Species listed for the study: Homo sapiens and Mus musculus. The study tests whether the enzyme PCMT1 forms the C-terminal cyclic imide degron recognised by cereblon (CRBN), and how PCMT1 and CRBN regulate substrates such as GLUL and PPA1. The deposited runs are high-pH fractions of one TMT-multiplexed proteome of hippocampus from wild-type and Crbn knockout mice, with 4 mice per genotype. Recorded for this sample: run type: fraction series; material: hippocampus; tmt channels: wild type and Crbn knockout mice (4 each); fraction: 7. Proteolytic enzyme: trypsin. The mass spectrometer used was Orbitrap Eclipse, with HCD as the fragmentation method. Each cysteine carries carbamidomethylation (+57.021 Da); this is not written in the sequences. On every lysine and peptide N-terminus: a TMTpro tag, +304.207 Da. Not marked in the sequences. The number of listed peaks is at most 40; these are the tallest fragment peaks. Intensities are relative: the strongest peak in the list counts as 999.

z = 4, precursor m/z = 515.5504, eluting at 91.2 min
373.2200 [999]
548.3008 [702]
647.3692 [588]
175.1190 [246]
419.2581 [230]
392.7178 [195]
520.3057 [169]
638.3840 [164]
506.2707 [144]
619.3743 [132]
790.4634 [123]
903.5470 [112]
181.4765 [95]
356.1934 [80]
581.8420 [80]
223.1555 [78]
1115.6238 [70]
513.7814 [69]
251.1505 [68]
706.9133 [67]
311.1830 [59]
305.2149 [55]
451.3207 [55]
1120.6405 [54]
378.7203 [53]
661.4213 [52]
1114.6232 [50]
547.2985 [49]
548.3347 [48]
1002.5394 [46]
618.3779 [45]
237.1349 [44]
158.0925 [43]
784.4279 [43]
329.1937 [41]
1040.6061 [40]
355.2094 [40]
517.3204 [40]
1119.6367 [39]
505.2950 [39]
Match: NEVHLEIKDPTR
Assignment confidence: 99%
Modifications: only the fixed ones
Monoisotopic mass: 2058.1719 Da
Mass error: +0.3 ppm
Matched intensity: 81%
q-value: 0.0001
Organism: Mus musculus
Order not fixed by the main ion series: I7-D9, P10-T11
Explained peaks: 175.12 [y1] | 373.22 [y3] | 517.32 [y6++] | 581.84 [y7++] | 638.38 [y8++] | 706.91 [y9++] | 419.26 [b1] | 548.30 [b2] | 647.37 [b3] | 784.43 [b4] | 392.72 [b4++] | 513.78 [b6++] | 158.09 [y1-NH3] | 355.21 [y3-H2O] | 356.19 [y3-NH3] | 520.31 [a2] | 619.37 [a3] | 223.16 [HL-CO internal] | 237.13 [VH internal] | 251.15 [HL internal] | 548.33 [KD internal] | 661.42 [IKD internal] | 790.46 [EIKD internal] | 305.21 [intact tag]